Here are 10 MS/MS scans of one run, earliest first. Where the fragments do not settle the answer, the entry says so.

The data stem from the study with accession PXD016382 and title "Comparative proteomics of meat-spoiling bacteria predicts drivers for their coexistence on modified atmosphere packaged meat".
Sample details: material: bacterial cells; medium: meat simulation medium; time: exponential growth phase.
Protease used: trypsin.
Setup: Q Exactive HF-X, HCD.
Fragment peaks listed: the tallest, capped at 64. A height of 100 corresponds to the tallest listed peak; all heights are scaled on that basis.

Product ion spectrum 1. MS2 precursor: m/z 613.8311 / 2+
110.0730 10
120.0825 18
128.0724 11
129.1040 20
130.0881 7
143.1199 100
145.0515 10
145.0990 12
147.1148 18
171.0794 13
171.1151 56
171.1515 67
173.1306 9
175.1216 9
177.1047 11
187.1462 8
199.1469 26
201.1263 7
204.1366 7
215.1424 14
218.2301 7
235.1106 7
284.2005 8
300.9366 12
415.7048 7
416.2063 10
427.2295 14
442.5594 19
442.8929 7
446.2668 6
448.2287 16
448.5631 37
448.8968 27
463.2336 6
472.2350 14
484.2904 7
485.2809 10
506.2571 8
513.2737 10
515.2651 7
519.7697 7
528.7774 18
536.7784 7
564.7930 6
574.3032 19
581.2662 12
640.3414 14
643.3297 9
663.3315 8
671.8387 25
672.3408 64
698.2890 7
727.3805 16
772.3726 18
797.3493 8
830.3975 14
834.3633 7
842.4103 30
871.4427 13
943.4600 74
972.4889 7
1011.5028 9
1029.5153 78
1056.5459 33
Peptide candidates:
* AVITDDQTHVK, 0.99
Mods: none
Formula: C52H87N15O19
Calculated monoisotopic mass: 1225.6303 Da
Precursor error: +14.2 ppm
Observed mass: 1225.648 Da
Termini: one end was not made by the enzyme
Residues the ladder does not order: A1-V2, D6-Q7, T8-V10
Fragment annotation:
  143.1199 a2
  943.4600 y8
  171.1151 b2
  1056.5459 y9
  842.4103 y7
  129.1040 y1-H2O
  147.1148 y1
  528.7774 y9++
  727.3805 y6
  472.2350 y8++
  110.0730 Imm-H
  284.2005 b3
  484.2904 y4
  519.7697 y9-H2O++
  130.0881 y1-NH3

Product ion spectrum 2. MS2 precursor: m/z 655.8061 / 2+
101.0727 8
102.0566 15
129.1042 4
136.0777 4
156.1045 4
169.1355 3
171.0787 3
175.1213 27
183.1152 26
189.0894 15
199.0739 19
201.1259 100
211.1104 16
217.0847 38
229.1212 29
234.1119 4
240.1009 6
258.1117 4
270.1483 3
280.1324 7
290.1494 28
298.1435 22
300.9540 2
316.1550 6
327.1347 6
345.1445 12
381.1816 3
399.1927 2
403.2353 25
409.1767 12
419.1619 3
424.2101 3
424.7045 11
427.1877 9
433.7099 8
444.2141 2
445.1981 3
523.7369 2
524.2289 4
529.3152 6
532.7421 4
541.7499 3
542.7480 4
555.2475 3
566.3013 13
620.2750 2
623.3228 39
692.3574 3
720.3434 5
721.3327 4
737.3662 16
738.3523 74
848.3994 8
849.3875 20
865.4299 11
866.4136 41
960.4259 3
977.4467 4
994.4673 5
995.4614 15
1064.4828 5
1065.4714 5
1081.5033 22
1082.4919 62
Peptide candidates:
* EVSEQN[+0.9840]GYIDR, 0.99
Mods: deamidation on N6
Formula: C54H83N15O23
Calculated monoisotopic mass: 1309.5786 Da
Precursor error: +14.5 ppm
Observed mass: 1309.598 Da
Residues the ladder does not order: E1-V2
Fragment annotation:
  201.1259 a2
  738.3523 y6
  1082.4919 y9
  866.4136 y7
  623.3228 y5
  217.0847 internal SE
  229.1212 b2
  290.1494 y2
  175.1213 y1
  403.2353 y3
  298.1435 b3-H2O
  849.3875 y7-NH3
  199.0739 internal SE-H2O
  211.1104 b2-H2O
  189.0894 internal SE-CO
  995.4614 y8
  102.0566 a1
  566.3013 y4
  345.1445 internal SEQ
  424.7045 y7-H2O++
  427.1877 b4-H2O
  848.3994 y7-H2O
  101.0727 Imm-Q
  433.7099 y7++
  327.1347 internal SEQ-H2O
  240.1009 internal EQ-H2O
  316.1550 b3
  720.3434 y6-H2O
  1064.4828 y9-H2O
  1065.4714 y9-NH3
  258.1117 internal EQ
  136.0777 Imm-Y
  532.7421 y9-H2O++
  977.4467 y8-H2O
  445.1981 b4
  541.7499 y9++
  555.2475 b5-H2O
  444.2141 internal VSEQ

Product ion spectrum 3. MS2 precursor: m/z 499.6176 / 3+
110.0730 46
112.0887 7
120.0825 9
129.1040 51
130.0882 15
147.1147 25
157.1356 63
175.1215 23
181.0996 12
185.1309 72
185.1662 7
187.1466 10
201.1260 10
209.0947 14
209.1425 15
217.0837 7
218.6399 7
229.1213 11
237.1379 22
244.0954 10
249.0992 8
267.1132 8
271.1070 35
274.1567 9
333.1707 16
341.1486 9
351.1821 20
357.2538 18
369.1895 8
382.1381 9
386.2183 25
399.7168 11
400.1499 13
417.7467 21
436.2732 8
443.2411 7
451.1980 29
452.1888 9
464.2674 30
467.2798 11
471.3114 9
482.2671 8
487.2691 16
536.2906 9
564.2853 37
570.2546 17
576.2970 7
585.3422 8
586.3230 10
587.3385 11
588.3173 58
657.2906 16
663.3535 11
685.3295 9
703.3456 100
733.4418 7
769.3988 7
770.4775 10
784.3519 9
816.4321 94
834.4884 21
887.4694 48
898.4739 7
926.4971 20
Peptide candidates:
* QPD[-18.0106]QIVTM[+15.9949]TKPLK, 0.40
Observed mass: 1495.831 Da
Fragment annotation:
  129.1040 y1-H2O
  564.2853 b5
  451.1980 b4
  147.1147 y1
  834.4884 y7
  417.7467 y7++
  357.2538 y3
  130.0882 y1-NH3
  209.0947 b2-NH3
  663.3535 b6
  467.2798 y8++
  536.2906 a5
  733.4418 y6

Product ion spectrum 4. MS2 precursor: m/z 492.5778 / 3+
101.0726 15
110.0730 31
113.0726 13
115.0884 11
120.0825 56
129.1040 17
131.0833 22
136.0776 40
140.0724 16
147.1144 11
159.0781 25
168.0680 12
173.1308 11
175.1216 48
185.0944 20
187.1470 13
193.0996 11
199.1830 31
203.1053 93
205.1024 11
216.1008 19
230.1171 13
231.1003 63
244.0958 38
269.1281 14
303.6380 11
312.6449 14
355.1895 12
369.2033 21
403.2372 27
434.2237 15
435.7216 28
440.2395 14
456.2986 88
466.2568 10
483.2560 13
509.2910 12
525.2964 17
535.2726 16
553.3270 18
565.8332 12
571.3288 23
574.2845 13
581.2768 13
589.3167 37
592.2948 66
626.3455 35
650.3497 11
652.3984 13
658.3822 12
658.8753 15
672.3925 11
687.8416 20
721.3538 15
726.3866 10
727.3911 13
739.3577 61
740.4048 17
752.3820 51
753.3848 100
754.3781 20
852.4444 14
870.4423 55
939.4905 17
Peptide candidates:
* TGTGT[-18.0106]HSLFGTQMR, 0.45
* TGT[-18.0106]GTHSLFGTQMR, 0.40
Too few site-determining ions to place the modification firmly.
Observed mass: 1474.712 Da
Fragment annotation (first sequence):
  592.2948 y5
  120.0825 Imm-F
  175.1216 y1
  110.0730 Imm-H
  159.0781 b2
  131.0833 a2
  687.8416 y13++
  216.1008 internal GTG
  939.4905 y8
  535.2726 y4
  101.0726 Imm-Q
  721.3538 y6-H2O
  434.2237 y3
  269.1281 b6++
  852.4444 y7
  312.6449 b7++
  574.2845 y5-H2O
  303.6380 b7-H2O++

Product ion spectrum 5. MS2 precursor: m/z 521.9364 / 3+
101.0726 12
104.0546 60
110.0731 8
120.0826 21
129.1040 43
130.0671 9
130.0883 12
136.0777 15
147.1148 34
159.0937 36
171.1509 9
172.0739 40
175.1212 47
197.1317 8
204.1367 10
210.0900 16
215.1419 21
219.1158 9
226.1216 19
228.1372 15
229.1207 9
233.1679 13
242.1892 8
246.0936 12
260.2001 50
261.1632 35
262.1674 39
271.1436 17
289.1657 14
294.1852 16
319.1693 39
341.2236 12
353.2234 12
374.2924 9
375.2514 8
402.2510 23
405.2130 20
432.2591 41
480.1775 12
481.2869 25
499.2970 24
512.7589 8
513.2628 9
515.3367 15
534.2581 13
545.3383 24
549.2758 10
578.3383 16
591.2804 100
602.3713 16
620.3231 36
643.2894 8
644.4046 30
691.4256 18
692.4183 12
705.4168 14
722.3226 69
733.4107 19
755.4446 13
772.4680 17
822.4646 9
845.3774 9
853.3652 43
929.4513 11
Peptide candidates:
* ELKQPLMMGETER selected as M+2, 0.99
Mods: none
Formula: C65H112N18O22S2
Calculated monoisotopic mass: 1560.7640 Da
Observed mass: 1562.787 Da (M+2 peak)
Residues the ladder does not order: E1-Q4, P5-L6, T11-E12
Fragment annotation:
  591.2804 y5
  722.3226 y6
  104.0546 Imm-M
  175.1212 y1
  853.3652 y7
  481.2869 b4-H2O
  499.2970 b4
  215.1419 a2
  405.2130 y3
  691.4256 b6-H2O
  578.3383 b5-H2O
  534.2581 y4
  353.2234 b3-H2O
  101.0726 Imm-Q
  822.4646 b7-H2O

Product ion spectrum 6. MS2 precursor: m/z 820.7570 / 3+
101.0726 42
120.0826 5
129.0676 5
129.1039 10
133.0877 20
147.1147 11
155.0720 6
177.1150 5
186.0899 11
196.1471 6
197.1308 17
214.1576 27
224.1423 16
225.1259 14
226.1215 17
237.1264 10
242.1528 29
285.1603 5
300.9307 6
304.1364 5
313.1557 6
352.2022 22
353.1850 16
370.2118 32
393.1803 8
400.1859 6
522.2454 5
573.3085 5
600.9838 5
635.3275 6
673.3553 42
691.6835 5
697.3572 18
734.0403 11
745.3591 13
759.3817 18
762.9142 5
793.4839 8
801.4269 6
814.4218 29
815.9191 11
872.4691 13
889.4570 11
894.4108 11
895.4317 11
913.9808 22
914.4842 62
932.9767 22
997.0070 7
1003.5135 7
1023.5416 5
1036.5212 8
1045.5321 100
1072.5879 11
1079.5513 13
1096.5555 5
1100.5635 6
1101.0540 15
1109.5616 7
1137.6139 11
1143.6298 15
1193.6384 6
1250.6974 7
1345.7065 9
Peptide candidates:
* QLQPQSFIGDWRPETGSQGTVK selected as M+1, 0.90
Mods: none
Formula: C108H167N31O35
Calculated monoisotopic mass: 2458.2241 Da
Observed mass: 2459.249 Da (M+1 peak)
Residues the ladder does not order: Q1-L2, G9-D10, W11-R12, P13-V21
Fragment annotation:
  1045.5321 y19++
  673.3553 y12++
  101.0726 a1
  370.2118 b3
  242.1528 b2
  814.4218 precursor-H2O+++
  214.1576 a2
  932.9767 y17++
  352.2022 b3-H2O
  759.3817 y14++
  697.3572 y19+++
  226.1215 internal QP
  224.1423 b2-H2O
  353.1850 b3-NH3
  1101.0540 y20-NH3++
  225.1259 b2-NH3
  147.1147 y1
  815.9191 y15++
  889.4570 y16++
  186.0899 internal QG
  129.1039 y1-H2O
  1345.7065 y12
  1036.5212 y19-H2O++
  997.0070 y18++
  1003.5135 y10
  1109.5616 y20++
  313.1557 internal PQS
  1100.5635 y20-H2O++
  120.0826 Imm-F
  1096.5555 b10-H2O
  573.3085 internal PQSFI

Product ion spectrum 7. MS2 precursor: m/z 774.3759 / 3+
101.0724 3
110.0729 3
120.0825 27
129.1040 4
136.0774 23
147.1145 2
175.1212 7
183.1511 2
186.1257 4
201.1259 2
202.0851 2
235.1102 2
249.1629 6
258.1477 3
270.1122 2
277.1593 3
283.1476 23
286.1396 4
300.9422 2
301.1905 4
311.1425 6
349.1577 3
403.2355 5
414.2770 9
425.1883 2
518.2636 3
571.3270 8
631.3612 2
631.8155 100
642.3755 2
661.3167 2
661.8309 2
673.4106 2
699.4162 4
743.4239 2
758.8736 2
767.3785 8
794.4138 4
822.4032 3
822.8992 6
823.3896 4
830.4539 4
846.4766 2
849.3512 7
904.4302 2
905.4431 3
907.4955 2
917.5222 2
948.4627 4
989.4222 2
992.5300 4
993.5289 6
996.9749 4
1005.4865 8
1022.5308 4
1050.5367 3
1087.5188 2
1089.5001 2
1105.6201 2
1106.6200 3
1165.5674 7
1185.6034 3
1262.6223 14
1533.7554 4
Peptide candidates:
* FYNSFQPNHYDIYLDIDR selected as M+1, 0.99
Mods: none
Formula: C108H146N26O32
Calculated monoisotopic mass: 2319.0596 Da
Observed mass: 2320.106 Da (M+1 peak)
Residues the ladder does not order: F1-Y2, S4-Q6, P7-N8, Y13-L14, I16-D17
Fragment annotation:
  120.0825 Imm-F
  283.1476 a2
  136.0774 Imm-Y
  1005.4865 y16++
  767.3785 y12++
  175.1212 y1
  311.1425 b2
  822.8992 y13-NH3++
  403.2355 y3
  1533.7554 y12
  1022.5308 y8
  794.4138 y6
  996.9749 y16-NH3++
  948.4627 y15++
  349.1577 internal NSF
  1185.6034 y9
  110.0729 Imm-H
  101.0724 Imm-Q
  822.4032 y13-H2O++
  518.2636 y4
  907.4955 y7
  425.1883 b3
  758.8736 y12-NH3++
  661.8309 y10++

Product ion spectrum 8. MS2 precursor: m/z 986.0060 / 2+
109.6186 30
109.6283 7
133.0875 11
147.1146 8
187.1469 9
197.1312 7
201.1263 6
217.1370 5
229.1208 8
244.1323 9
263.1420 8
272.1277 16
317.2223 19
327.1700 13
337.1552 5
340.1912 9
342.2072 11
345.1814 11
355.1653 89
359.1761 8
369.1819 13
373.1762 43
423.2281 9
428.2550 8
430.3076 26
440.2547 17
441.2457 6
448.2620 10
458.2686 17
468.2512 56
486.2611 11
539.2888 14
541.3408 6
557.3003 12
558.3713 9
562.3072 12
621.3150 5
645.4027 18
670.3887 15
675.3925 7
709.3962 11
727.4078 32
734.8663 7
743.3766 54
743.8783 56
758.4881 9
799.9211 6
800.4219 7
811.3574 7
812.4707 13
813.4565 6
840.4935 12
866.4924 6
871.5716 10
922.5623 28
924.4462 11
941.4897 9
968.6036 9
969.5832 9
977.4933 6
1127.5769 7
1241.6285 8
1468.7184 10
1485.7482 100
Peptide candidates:
* N[+0.9840]GVTIPFNWEHINGPFK, 0.98
Mods: deamidation on N1
Formula: C93H131N23O25
Calculated monoisotopic mass: 1969.9686 Da
Precursor error: +14.6 ppm
Observed mass: 1969.997 Da
Residues the ladder does not order: N1-V3, P6-F7, E10-H11, G14-F16
Fragment annotation:
  1485.7482 y12
  355.1653 b4-H2O
  743.8783 y12++ 13C
  468.2512 b5-H2O
  743.3766 y12++
  373.1762 b4
  458.2686 a5
  272.1277 b3
  562.3072 y5
  486.2611 b5
  345.1814 a4
  1468.7184 y12-NH3
  448.2620 y4
  244.1323 a3
  941.4897 y8
  1241.6285 y10
  359.1761 internal PFN
  147.1146 y1
  800.4219 y13++ 13C
  811.3574 internal PFNWEH
  675.3925 y6
  1127.5769 y9
  734.8663 y12-NH3++
  201.1263 internal VT
  799.9211 y13++
  977.4933 precursor-NH3++
  621.3150 y10++

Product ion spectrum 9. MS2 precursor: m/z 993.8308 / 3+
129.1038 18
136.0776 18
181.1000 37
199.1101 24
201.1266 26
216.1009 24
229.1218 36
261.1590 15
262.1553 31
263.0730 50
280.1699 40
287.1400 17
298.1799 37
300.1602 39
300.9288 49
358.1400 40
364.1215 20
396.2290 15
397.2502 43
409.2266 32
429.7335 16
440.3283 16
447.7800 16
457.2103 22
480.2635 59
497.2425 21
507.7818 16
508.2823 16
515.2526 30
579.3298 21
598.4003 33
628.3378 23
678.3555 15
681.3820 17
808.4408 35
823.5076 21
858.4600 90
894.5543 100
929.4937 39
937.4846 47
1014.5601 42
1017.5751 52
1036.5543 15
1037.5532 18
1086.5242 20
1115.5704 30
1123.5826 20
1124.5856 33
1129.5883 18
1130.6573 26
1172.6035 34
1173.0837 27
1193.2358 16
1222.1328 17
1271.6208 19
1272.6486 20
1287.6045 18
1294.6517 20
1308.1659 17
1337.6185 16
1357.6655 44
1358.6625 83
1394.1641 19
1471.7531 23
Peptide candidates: no reliable match
Observed mass: 2978.471 Da

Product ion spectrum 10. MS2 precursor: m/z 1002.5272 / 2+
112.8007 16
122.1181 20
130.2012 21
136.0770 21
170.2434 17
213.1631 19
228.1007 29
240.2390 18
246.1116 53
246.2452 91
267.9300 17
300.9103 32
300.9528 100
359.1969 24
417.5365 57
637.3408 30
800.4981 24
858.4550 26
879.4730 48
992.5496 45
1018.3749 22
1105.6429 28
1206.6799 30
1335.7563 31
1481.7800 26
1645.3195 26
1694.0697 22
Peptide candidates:
* SSALYM[+15.9949]QTLLELSEFVR selected as M+1, 0.99
Mods: oxidation on M6
Formula: C89H143N21O29S
Calculated monoisotopic mass: 2002.0081 Da
Observed mass: 2003.040 Da (M+1 peak)
Residues the ladder does not order: S1-A3, M6-Q7, E11-L12, S13-R17
Fragment annotation:
  246.1116 b3
  879.4730 y7
  992.5496 y8
  637.3408 y5
  1206.6799 y10
  228.1007 b3-H2O
  1105.6429 y9
  1481.7800 y12
  359.1969 b4
  136.0770 Imm-Y